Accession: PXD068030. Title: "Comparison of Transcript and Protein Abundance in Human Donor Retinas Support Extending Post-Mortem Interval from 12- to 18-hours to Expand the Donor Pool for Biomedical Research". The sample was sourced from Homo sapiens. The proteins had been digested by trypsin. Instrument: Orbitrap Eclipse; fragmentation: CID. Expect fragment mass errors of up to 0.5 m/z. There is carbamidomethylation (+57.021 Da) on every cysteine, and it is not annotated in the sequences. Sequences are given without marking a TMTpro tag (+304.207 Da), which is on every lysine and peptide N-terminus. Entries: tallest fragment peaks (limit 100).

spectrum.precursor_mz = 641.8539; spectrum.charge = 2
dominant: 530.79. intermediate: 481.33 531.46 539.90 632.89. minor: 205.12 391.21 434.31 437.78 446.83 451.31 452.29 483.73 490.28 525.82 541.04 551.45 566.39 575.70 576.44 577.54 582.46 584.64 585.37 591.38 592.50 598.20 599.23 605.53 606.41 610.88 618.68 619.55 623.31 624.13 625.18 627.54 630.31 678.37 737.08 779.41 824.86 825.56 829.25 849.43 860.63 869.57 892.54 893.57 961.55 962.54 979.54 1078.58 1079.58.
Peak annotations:
391.21	y(3)+
531.46	b(2)+
632.89	parent-H2O++
892.54	b(5)+
893.57	b(5)+ M+1
961.55	b(6)-H2O+
962.54	b(6)-H2O+ M+1
979.54	b(6)+
1078.58	b(7)+
1079.58	b(7)+ M+1
Putative peptide: EPFTISVW
Confidence in the match: confident
Modified residues: only the fixed ones
Share of listed intensity explained: 22%
Bonds covered: 4 of 7
From protein: Calsyntenin-1 (CLSTN1, O94985)
Position in protein: 384-391
Organism: Homo sapiens
Precursor neutral mass: 1281.693 Da
Residues the ladder does not order: E1-P2, F3-I5